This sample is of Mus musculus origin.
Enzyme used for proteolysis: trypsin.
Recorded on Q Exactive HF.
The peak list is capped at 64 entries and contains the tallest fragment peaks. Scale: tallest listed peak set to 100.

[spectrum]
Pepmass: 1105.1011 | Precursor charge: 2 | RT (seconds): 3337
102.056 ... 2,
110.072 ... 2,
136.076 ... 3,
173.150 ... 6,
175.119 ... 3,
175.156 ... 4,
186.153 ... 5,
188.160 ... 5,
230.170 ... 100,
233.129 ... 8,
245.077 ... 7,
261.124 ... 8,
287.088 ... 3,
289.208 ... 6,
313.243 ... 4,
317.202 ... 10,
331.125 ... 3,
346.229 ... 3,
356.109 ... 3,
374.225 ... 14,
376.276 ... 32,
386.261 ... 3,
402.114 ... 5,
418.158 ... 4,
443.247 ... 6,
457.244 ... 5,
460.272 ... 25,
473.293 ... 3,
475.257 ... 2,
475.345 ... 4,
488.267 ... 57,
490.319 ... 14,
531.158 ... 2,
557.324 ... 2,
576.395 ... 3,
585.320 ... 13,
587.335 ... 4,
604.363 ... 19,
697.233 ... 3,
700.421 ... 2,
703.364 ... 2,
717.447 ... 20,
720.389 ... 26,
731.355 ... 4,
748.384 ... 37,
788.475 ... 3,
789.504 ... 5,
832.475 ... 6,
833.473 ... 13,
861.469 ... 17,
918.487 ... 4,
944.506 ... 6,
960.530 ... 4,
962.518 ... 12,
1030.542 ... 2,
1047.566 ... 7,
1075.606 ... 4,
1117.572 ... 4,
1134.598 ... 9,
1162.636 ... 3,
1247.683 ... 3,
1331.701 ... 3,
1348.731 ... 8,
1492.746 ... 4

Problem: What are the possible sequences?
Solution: (+229.16)-SGNPYITLSSQDINNK(+229.16) [very strong, 99%]

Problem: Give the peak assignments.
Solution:
376.276,y_1
490.319,y_2
604.363,y_3
717.447,y_4
832.475,y_5
960.530,y_6
1047.566,y_7
1134.598,y_8
1247.683,y_9
1348.731,y_10
918.487,y_14++
317.202,b_1
374.225,b_2
488.267,b_3
585.320,b_4
748.384,b_5
861.469,b_6
962.518,b_7
1075.606,b_8
1162.636,b_9
1492.746,b_12
473.293,y_2-NH3
587.335,y_3-NH3
700.421,y_4-NH3
1030.542,y_7-NH3
1117.572,y_8-NH3
1331.701,y_10-NH3
731.355,b_5-NH3
944.506,b_7-H2O
289.208,a_1
346.229,a_2
460.272,a_3
557.324,a_4
720.389,a_5
833.473,a_6
233.129,int. PY-CO
261.124,int. PY
331.125,int. SQD
418.158,int. SSQD
475.257,int. PYIT
136.076,imm Y
230.170,intact tag